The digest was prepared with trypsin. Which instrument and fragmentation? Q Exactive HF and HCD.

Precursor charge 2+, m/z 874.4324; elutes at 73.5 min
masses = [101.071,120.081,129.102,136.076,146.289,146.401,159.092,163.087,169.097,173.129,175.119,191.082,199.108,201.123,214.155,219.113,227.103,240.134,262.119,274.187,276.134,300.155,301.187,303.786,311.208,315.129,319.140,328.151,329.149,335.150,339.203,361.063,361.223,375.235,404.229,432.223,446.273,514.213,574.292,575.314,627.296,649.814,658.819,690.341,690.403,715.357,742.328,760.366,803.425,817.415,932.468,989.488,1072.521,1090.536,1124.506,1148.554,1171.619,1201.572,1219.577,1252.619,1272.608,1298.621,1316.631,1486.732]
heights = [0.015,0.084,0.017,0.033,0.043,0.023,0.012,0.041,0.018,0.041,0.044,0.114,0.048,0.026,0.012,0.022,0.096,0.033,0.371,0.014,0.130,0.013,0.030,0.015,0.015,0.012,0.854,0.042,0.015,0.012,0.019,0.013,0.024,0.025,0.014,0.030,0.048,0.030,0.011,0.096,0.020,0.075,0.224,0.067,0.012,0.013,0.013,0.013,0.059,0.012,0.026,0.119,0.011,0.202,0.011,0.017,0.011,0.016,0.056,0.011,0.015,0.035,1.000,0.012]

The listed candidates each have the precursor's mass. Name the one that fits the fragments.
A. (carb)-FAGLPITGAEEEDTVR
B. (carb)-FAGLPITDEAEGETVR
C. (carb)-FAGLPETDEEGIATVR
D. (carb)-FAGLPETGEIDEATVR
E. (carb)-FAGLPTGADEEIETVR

Which one? D, (carb)-FAGLPETGEIDEATVR. Matched b and y ions stand at 12 for A, 13 for B, 15 for C, 19 for D and 12 for E.

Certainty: good
Marked peaks: immonium F = 120.081, a1 = 163.087, int TV-CO = 173.129, y1 = 175.119, b1 = 191.082, int PE-CO = 199.108, int TV = 201.123, int PE = 227.103, b2 = 262.119, y2 = 274.187, int GEI = 300.155, b3 = 319.140, int PET = 328.151, int AGLP = 339.203, y3 = 375.235, a4 = 404.229, b4 = 432.223, y4 = 446.273, int PETGE = 514.213, y5 = 575.314, int PETGEI = 627.296, y12-H2O(2+) = 649.814, y12(2+) = 658.819, y6 = 690.341, y13(2+) = 715.357, y7 = 803.425, y8 = 932.468, y9 = 989.488, y10-H2O = 1072.521, y10 = 1090.536, y11-H2O = 1201.572, y11 = 1219.577, y12-H2O = 1298.621, y12 = 1316.631, y14 = 1486.732